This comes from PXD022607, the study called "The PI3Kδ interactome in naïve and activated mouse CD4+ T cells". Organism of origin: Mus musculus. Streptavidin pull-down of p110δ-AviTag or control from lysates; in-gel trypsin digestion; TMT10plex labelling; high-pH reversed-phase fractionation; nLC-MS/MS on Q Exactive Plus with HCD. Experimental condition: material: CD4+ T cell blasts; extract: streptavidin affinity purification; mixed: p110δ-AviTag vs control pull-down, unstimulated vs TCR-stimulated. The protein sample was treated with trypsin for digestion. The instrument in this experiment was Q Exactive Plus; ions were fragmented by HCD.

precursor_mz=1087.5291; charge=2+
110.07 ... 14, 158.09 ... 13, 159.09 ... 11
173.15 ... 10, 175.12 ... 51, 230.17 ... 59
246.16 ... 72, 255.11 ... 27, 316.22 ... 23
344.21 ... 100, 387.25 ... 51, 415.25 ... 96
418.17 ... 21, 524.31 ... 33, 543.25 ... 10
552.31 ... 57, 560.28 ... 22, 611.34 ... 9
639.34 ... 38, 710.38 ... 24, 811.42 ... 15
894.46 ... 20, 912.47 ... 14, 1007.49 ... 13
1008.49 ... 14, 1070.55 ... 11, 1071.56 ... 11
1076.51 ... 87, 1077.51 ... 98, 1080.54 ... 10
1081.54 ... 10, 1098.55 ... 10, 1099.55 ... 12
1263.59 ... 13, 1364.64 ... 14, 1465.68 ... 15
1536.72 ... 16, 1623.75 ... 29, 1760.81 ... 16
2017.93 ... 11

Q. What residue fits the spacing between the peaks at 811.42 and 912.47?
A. Gap of 101.05 observed, consistent with residue mass 101.05 for threonine (T).

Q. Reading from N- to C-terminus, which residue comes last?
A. Arginine, symbol R.

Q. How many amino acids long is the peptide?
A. The peptide has 19 residues.

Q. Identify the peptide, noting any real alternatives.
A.
  (tmt)-NAHSATTWS(-h2o)GQYVGGAEAR (prob. 90%)

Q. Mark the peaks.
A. b1 344.21 | y11+i 1077.51 | b2 415.25 | y11 1076.51 | y2 246.16 | intact tag 230.17 | b3 552.31 | y1 175.12 | a2 387.25 | b4 639.34 | a3 524.31 | int S(-h2o)GQ 255.11 | b5 710.38 | a1 316.22 | y6 560.28 | int S(-h2o)GQY 418.17 | b7-H2O 894.46 | b6 811.42 | y10+i 1008.49 | b7 912.47 | immonium H 110.07 | y1-NH3 158.09 | y10 1007.49 | b8+i 1099.55 | a8+i 1071.56 | immonium W 159.09 | a8 1070.55 | b8 1098.55 | b8-H2O+i 1081.54 | y6-NH3 543.25 | b8-H2O 1080.54 | a4 611.34